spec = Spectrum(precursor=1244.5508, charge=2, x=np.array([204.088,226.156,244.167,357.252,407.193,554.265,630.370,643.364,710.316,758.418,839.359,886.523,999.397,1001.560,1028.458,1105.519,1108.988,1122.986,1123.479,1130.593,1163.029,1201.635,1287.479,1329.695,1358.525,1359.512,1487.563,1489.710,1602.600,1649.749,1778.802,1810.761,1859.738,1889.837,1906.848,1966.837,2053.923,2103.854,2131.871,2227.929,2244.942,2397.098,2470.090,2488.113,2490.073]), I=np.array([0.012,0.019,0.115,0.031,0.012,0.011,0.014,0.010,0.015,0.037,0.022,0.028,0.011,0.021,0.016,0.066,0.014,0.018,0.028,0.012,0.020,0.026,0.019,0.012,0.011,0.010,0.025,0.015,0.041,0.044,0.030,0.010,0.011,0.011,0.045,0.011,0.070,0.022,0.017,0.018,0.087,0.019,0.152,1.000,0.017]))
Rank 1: YN[Deamidated]GVFQEC[Carbamidomethyl]C[Carbamidomethyl]QAEDKGAC[Carbamidomethyl]LLPK
Match confidence: 0.98
Modifications: deamidation on N2, carbamidomethylation on C8, carbamidomethylation on C9 and carbamidomethylation on C17 | Molecular formula: C105H162N28O36S3 | Share of listed intensity explained: 85% | Cleavages seen: 16 of 20 | Organism: Bos taurus
Annotation:
* 244.167 = y2
* 357.252 = y3
* 630.370 = y5
* 758.418 = y7
* 886.523 = y8
* 1001.560 = y9
* 1130.593 = y10
* 1201.635 = y11
* 1329.695 = y12
* 1489.710 = y13
* 1649.749 = y14
* 1778.802 = y15
* 1906.848 = y16
* 2053.923 = y17
* 1105.519 = y19++
* 1163.029 = y20++
* 710.316 = b6
* 839.359 = b7
* 999.397 = b8
* 1287.479 = b10
* 1358.525 = b11
* 1487.563 = b12
* 1602.600 = b13
* 2131.871 = b18
* 2244.942 = b19
* 1122.986 = b19++
* 226.156 = y2-H2O
* 1889.837 = y16-NH3
* 2227.929 = b19-NH3
* 2488.113 = prec
* 1123.479 = b19++ isotope

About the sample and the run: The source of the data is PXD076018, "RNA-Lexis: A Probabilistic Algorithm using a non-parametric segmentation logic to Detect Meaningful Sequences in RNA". Sample species: Homo sapiens. enzyme=trypsin. The mass spectrometer was Orbitrap Exploris 480. Fragments with a clear isotope pattern were recalculated as singly charged ions.